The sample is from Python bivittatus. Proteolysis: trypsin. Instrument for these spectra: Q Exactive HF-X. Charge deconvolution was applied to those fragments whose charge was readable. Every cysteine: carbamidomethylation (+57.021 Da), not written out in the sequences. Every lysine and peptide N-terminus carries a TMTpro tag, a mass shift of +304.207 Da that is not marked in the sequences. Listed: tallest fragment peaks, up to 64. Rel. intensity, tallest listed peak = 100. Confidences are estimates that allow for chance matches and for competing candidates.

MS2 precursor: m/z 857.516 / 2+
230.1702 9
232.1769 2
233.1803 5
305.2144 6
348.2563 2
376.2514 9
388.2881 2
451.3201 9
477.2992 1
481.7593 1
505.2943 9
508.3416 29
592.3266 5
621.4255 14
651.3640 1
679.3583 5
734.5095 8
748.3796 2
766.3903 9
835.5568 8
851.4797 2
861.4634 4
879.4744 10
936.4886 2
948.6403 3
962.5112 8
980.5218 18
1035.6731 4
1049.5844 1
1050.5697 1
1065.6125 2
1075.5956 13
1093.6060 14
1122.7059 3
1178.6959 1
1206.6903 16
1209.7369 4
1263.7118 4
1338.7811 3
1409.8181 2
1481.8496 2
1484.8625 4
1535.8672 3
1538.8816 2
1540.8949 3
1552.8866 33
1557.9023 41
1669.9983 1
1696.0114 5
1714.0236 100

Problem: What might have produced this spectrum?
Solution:
  AESSSLTLIGK, very high, 99%

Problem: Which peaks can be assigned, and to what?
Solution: {"451.3201": "y1", "508.3416": "y2", "621.4255": "y3", "734.5095": "y4", "835.5568": "y5", "948.6403": "y6", "1035.6731": "y7", "1122.7059": "y8", "1209.7369": "y9", "1338.7811": "y10", "376.2514": "b1", "505.2943": "b2", "592.3266": "b3", "679.3583": "b4", "766.3903": "b5", "879.4744": "b6", "980.5218": "b7", "1093.6060": "b8", "1206.6903": "b9", "1263.7118": "b10", "748.3796": "b5-H2O", "861.4634": "b6-H2O", "962.5112": "b7-H2O", "1075.5956": "b8-H2O", "348.2563": "a1", "477.2992": "a2", "651.3640": "a4", "851.4797": "a6", "1065.6125": "a8", "1178.6959": "a9", "1714.0236": "prec", "305.2144": "whole tag"}